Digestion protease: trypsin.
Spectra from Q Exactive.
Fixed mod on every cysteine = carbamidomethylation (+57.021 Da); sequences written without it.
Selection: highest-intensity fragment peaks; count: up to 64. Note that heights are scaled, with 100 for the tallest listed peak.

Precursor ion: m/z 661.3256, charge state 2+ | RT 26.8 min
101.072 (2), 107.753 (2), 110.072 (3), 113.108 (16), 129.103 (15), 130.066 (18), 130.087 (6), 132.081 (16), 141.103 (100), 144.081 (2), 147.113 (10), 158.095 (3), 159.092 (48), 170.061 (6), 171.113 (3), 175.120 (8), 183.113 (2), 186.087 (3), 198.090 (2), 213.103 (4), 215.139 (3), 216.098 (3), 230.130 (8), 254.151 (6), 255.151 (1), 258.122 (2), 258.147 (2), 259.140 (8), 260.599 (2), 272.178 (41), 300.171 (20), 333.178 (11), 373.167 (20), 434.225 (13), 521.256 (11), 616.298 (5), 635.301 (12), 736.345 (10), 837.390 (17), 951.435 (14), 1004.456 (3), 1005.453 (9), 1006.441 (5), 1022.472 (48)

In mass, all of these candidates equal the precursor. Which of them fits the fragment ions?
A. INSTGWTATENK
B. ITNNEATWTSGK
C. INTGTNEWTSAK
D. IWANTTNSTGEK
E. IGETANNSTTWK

D, that is, IWANTTNSTGEK. Matching b and y ions: 1 for A, 2 for B, 1 for C, 10 for D and 3 for E.

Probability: 99%
Ion assignments: 1022.472 is y10 | 159.092 is imm. W | 272.178 is a2 | 300.171 is b2 | 837.390 is y8 | 129.103 is y1-H2O | 951.435 is y9 | 434.225 is y4 | 635.301 is y6 | 333.178 is y3 | 521.256 is y5 | 736.345 is y7 | 147.113 is y1 | 1005.453 is y10-NH3 | 230.130 is internal-WA-CO | 130.087 is y1-NH3 | 216.098 is internal-NT | 1004.456 is y10-H2O | 186.087 is internal-AN | 258.122 is internal-WA | 258.147 is y2-H2O